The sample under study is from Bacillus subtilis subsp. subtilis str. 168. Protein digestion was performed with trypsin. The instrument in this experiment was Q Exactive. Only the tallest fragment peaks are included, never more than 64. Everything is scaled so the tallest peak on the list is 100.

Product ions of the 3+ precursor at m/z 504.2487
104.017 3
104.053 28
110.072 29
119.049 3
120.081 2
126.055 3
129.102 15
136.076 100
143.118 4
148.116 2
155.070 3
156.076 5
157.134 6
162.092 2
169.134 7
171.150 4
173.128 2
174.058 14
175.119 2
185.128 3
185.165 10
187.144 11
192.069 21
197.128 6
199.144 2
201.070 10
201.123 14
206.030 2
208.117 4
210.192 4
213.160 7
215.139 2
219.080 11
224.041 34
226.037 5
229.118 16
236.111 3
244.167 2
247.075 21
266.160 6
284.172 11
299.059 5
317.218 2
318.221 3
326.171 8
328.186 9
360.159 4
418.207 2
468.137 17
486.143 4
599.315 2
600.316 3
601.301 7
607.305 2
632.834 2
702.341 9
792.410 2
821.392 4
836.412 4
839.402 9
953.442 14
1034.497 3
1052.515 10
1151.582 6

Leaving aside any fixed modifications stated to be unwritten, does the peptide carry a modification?
Nope.

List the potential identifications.
1. MDLVVNHTSTEHK - 99%

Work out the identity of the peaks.
284.172 (y2), 601.301 (y5), 702.341 (y6), 839.402 (y7), 953.442 (y8), 1052.515 (y9), 1151.582 (y10), 632.834 (y11^2), 247.075 (b2), 360.159 (b3), 129.102 (y1-18), 266.160 (y2-18), 821.392 (y7-18), 1034.497 (y9-18), 219.080 (a2), 328.186 (internal-DLV), 104.053 (imm(M)), 110.072 (imm(H))

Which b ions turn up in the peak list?
b2 and b3.

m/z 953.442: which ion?
m/z 953.442 is y8: the last 8 residues (NHTSTEHK), charge 1+.